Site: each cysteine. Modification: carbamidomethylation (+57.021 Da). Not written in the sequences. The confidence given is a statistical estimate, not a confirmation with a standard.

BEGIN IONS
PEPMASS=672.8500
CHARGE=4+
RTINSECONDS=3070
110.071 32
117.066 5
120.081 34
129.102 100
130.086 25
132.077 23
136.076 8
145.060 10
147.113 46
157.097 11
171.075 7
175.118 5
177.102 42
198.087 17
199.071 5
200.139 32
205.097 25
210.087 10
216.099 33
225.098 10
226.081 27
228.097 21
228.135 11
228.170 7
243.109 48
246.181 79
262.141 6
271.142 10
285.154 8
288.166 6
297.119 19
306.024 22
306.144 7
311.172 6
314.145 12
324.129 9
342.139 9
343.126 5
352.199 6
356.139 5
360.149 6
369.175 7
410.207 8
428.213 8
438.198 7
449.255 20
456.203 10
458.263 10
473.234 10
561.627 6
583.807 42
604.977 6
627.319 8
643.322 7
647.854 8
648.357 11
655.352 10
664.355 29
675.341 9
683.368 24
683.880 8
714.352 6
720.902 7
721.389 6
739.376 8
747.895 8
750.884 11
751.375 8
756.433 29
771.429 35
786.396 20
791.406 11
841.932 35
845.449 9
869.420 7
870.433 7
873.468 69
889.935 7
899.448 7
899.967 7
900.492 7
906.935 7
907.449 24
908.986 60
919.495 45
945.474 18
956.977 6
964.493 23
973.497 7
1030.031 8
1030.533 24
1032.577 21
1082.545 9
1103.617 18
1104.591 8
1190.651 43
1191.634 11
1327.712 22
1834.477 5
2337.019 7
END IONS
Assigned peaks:
  129.102 y1-H2O
  246.181 y2
  873.468 y16 2+
  908.986 y17 2+
  147.113 y1
  919.495 y8
  1190.651 y11
  177.102 int GF-CO
  771.429 y14 2+
  120.081 F immonium
  216.099 int TN
  110.071 H immonium
  200.139 int NL-CO
  664.355 y12 2+
  756.433 y7
  130.086 y1-NH3
  205.097 int GF
  1030.533 y19 2+
  964.493 y18-NH3 2+
  1327.712 y12
  228.097 b3-H2O
  1032.577 y9
  1103.617 y10
  198.087 int TN-H2O
  157.097 int GV
  228.135 int NL
  225.098 int HS
  456.203 b5-NH3
  473.234 b5
  458.263 y4
  655.352 y12-H2O 2+
  145.060 b2
  342.139 b4-H2O
  136.076 Y immonium
  285.154 int NLG
  739.376 y21 3+
  306.144 int GFT
  228.170 y2-H2O
  899.967 y17-H2O 2+
  720.902 y13 2+
  360.149 b4
  352.199 int TLH
  343.126 b4-NH3
  117.066 a2
Candidate: GSTNLGVN(deam)QAGFTLHSAIYAARPDVK
How sure: 0.50
Alternatives: GSTNLGVNQ(deam)AGFTLHSAIYAARPDVK, probability 0.30; GSTNLGVNQAGFTLHSAIYAARPDVK with an M+1 precursor, probability 0.20
Organism: Homo sapiens; Neutral mass: 2687.371 Da

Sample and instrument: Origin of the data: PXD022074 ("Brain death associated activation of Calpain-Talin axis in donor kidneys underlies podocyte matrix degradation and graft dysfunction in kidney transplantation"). The sample is from Homo sapiens. The sample: run type: fraction series; material: kidney cortex biopsy, pooled; fraction: gel slice 07. Proteolysis was carried out with trypsin. Instrument used: Q Exactive HF.